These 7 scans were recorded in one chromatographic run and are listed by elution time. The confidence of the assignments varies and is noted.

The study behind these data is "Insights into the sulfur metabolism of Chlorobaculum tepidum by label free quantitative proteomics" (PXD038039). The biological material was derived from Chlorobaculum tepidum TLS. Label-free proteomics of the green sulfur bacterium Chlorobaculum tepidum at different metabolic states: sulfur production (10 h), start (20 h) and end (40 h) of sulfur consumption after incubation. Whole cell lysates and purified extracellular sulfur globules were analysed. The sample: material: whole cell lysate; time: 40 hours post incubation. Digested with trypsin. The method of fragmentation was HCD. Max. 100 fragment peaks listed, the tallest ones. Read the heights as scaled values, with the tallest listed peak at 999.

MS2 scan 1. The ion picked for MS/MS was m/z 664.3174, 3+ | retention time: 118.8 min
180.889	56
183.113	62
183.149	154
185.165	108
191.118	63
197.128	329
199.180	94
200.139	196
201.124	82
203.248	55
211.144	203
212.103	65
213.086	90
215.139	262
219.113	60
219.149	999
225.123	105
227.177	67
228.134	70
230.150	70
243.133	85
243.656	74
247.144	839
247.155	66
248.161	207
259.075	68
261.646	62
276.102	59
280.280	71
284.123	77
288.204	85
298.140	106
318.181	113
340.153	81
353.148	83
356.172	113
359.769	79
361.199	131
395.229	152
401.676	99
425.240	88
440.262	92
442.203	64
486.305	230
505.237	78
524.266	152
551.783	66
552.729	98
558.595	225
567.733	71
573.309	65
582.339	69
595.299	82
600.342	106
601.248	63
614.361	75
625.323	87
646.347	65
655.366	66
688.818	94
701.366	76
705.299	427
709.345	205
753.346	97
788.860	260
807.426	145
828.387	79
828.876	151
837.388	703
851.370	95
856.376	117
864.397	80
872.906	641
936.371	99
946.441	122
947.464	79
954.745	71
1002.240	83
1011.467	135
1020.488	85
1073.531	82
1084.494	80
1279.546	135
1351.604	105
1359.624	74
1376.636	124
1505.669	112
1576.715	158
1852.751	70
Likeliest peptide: VFAPAETSDQNAITEFTK with a sodium ion in place of a proton (+21.982 Da); the site is not settled (0.90)
Fragment annotation: 191.118 [FA-28 internal], 197.128 [IT-18 internal], 215.139 [IT internal], 219.113 [FA internal], 219.149 [a2], 230.150 [y2-18], 247.144 [b2], 248.161 [y2], 298.140 [PAE internal], 318.181 [b3], 395.229 [y3], 524.266 [y4], 558.595 [y15(3+)], 625.323 [y5], 688.818 [y12(2+)], 753.346 [y13(2+)], 788.860 [y14(2+)], 828.387 [y15-18(2+)], 828.876 [y15-17(2+)], 837.388 [y15(2+)], 864.397 [y16-17(2+)], 872.906 [y16(2+)], 946.441 [y17(2+)], 1376.636 [y12], 1505.669 [y13], 1576.715 [y14]

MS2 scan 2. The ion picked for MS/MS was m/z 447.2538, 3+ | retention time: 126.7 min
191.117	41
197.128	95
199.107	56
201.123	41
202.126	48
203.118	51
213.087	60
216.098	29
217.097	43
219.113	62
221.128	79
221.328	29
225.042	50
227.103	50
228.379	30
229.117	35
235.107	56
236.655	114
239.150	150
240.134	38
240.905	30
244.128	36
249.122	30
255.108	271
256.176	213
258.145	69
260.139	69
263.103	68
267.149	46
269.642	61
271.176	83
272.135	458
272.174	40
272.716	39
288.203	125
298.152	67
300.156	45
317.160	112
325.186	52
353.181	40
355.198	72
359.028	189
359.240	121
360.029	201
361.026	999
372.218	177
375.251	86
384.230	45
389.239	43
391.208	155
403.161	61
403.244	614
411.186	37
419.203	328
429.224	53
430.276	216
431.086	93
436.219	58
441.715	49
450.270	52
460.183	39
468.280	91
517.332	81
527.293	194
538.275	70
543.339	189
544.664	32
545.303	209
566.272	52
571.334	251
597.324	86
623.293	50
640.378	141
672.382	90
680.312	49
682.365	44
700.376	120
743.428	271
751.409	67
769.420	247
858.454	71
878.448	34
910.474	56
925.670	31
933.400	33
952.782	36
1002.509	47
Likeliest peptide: VRFPAELD[-18.0106]AAIR (0.80); else something unlisted (0.20)
Fragment annotation: 202.126 [b3(2+)], 239.150 [b2-17], 256.176 [b2], 271.176 [y2-17], 288.203 [y2], 353.181 [LD[-18.0106]AA internal], 359.240 [y3], 375.251 [a3], 403.244 [b3], 411.186 [AELD[-18.0106] internal], 430.276 [y4], 527.293 [y5], 543.339 [a5], 571.334 [b5], 640.378 [y6], 672.382 [a6], 682.365 [b6-18], 700.376 [b6], 751.409 [y7-18], 769.420 [y7], 910.474 [b8]

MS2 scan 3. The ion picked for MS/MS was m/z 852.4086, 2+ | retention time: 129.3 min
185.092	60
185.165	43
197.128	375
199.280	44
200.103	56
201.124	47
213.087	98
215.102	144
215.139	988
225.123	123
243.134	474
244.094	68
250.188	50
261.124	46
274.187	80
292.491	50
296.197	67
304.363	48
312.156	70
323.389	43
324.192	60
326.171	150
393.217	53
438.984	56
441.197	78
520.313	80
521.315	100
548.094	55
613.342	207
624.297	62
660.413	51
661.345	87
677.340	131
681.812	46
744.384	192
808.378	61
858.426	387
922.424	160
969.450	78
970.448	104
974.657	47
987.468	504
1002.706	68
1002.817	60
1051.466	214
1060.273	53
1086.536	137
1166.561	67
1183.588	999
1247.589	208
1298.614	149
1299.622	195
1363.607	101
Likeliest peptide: ELVDPVENMGAQM[+15.9949]VR (0.75); else ELVDPVENM[+15.9949]GAQMVR (0.20)
The peaks do not settle the modification site.
Fragment annotation for the leading candidate: 215.139 [a2], 225.123 [b2-18], 243.134 [b2], 274.187 [y2], 312.156 [VDP internal], 324.192 [b3-18], 326.171 [PVE internal], 441.197 [DPVE internal], 613.342 [y6-64], 624.297 [y11(2+)], 677.340 [y6], 681.812 [y12(2+)], 744.384 [y7-64], 808.378 [y7], 858.426 [y8-64], 922.424 [y8], 987.468 [y9-64], 1051.466 [y9], 1086.536 [y10-64], 1183.588 [y11-64], 1247.589 [y11], 1298.614 [y12-64], 1299.622 [y12-64 13C]

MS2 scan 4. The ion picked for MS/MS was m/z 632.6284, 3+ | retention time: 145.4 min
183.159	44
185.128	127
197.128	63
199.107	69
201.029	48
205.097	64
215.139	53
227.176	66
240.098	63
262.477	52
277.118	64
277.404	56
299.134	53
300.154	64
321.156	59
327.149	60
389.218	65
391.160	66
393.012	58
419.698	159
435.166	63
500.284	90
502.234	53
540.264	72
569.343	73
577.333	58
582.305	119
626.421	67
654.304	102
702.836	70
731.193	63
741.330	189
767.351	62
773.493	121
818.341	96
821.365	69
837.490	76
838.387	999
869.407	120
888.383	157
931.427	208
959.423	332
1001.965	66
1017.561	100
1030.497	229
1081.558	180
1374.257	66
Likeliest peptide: TGGFEGIGFAVPSNMAYR with a sodium ion in place of a proton (+21.982 Da); the site is not settled (0.40); else something unlisted (0.60)
Fragment annotation: 197.128 [VP internal], 205.097 [GF internal], 299.134 [PSN internal], 321.156 [y2-17], 389.218 [IGFA internal], 419.698 [y7(2+)], 540.264 [y4], 654.304 [y5], 821.365 [y7-17], 838.387 [y7], 869.407 [y16(2+)], 888.383 [b9], 931.427 [a10], 959.423 [b10]

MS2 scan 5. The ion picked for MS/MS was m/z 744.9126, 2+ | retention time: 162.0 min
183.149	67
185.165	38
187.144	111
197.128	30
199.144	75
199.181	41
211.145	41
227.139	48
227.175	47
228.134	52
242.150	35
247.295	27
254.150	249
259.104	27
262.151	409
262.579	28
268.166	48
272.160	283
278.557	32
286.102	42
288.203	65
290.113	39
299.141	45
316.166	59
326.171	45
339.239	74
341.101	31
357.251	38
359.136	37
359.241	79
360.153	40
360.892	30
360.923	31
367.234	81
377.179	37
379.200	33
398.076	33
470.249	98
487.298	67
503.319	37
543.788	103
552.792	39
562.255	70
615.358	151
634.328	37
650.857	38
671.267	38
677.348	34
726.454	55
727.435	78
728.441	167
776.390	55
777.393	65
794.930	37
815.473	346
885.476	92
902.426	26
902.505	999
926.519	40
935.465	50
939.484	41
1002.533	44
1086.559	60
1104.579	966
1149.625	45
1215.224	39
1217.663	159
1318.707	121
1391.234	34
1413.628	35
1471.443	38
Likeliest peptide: VATLW[+15.9949]SSLQQALR (0.90)
Fragment annotation: 242.150 [LQ internal], 254.150 [b3-18], 272.160 [b3], 288.203 [y2], 290.113 [W[+15.9949]S internal], 316.166 [LW[+15.9949] internal], 359.241 [y3], 367.234 [b4-18], 487.298 [y4], 543.788 [y9-18(2+)], 552.792 [y9(2+)], 615.358 [y5], 650.857 [y11-18(2+)], 728.441 [y6], 815.473 [y7], 885.476 [y8-17], 902.505 [y8], 1002.533 [b9], 1086.559 [y9-18], 1104.579 [y9], 1217.663 [y10], 1318.707 [y11]

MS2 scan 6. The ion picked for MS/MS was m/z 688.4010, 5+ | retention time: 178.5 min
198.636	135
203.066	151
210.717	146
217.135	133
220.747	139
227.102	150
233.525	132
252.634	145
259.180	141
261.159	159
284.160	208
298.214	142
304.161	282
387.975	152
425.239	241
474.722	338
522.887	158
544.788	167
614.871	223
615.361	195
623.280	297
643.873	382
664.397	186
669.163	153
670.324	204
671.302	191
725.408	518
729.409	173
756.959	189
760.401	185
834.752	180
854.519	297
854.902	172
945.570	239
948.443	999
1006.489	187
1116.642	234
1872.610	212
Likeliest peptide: LAGVNLPLNKHAVIALTYVYGIGNTSAKNILAK at M+1 (0.60); else something unlisted (0.40)
Fragment annotation: 298.214 [IAL internal], 614.871 [b12(2+)], 615.361 [y12(2+)], 643.873 [y13(2+)], 664.397 [b13(2+)], 725.408 [y14(2+)], 854.519 [b17-18(2+)], 945.570 [y9], 1116.642 [y11]

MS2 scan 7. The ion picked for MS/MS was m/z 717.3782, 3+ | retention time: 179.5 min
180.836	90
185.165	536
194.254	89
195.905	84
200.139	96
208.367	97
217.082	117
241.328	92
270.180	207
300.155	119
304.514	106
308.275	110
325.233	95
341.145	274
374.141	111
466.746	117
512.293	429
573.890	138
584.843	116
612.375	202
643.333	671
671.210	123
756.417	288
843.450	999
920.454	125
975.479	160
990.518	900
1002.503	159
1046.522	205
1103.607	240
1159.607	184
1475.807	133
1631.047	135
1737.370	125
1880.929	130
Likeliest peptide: AKADLLM[+15.9949]TDALFSLMSHLR at M+1 (0.99)
Fragment annotation: 200.139 [b2], 217.082 [TD internal], 300.155 [ADL internal], 512.293 [y4], 612.375 [b6], 643.333 [y5], 756.417 [y6], 843.450 [y7], 975.479 [b9], 990.518 [y8], 1046.522 [b10], 1103.607 [y9], 1159.607 [b11]